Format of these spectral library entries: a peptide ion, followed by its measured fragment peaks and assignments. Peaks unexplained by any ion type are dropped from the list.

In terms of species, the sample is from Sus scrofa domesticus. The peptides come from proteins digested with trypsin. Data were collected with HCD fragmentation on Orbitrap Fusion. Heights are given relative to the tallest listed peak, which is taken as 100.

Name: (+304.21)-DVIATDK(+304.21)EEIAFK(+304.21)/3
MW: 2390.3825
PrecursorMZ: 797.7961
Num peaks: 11
420.235 100 b_1
451.316 89 y_1
519.304 47 b_2
598.386 21 y_2
632.389 34 b_3
669.419 22 y_3
703.430 17 b_4
736.952 10 y_7 2+
805.444 19 b_9 2+
880.502 10 y_10 2+
919.500 31 b_6
How sure: very strong

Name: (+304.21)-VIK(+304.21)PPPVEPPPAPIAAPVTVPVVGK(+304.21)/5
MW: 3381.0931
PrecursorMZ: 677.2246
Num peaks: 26
266.151 32 int PPA
280.166 72 int PVT-H2O
282.181 36 int API
298.175 21 int PVT
353.219 25 int APIA
363.202 77 int PPPA
379.234 13 int PAPI
391.234 13 int PPPV
402.266 22 y_5 2+
404.276 44 b_1
451.316 33 y_1
475.332 100 b_3 2+
508.335 86 y_2
517.361 20 b_2
520.277 48 int PPPVE
523.860 19 b_4 2+
607.405 86 y_3
617.325 14 int PPPVEP
670.446 23 b_7 2+
706.474 17 y_4
734.967 84 b_8 2+
783.493 25 b_9 2+
803.526 79 y_5
916.067 17 b_12 2+
949.656 68 b_3
1468.923 19 b_8
How sure: very strong

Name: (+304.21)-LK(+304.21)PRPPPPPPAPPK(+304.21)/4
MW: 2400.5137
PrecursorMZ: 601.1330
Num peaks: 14
274.687 27 y_2 2+
323.214 42 y_3 2+
368.585 7 b_4 3+
418.292 7 b_1
425.800 5 b_2 2+
433.288 31 b_6 3+
451.314 45 y_1
465.638 100 b_7 3+
497.989 43 b_8 3+
548.368 42 y_2
645.420 25 y_3
697.952 7 b_7 2+
746.481 9 b_8 2+
879.054 6 b_11 2+
How sure: very strong